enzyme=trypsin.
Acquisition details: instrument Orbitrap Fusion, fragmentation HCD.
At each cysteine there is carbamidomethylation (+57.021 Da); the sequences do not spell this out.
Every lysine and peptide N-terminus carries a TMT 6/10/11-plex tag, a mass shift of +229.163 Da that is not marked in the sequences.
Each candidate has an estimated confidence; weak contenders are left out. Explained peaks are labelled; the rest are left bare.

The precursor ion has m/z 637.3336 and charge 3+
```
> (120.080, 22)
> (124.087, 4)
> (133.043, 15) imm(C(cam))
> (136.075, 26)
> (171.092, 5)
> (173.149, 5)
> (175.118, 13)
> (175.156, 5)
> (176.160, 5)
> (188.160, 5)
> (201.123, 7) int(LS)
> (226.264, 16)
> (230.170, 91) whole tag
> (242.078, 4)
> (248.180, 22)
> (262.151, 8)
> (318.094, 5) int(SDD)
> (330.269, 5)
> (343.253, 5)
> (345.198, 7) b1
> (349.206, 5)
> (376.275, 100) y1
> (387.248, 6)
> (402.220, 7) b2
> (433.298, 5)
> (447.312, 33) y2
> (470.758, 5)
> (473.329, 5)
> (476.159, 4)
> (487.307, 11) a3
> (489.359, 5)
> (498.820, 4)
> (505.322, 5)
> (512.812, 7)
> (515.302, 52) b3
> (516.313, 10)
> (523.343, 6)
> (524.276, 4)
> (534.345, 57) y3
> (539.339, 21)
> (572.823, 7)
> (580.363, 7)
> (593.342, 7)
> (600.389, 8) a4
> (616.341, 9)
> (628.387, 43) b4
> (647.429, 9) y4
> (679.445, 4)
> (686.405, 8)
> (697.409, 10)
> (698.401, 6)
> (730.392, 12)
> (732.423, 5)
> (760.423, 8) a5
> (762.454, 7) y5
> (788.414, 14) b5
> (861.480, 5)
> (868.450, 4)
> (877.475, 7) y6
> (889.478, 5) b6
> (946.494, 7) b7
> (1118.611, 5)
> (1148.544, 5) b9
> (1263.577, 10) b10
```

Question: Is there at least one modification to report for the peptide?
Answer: No, nothing to report.

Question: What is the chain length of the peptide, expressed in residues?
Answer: A total of 14 residues.

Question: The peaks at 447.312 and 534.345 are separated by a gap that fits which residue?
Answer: The distance between the peaks is 87.033, which fits the residue mass of serine (S), 87.032.

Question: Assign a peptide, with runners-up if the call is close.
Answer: DGLLCTGSDDLSAK (almost certain, 99%)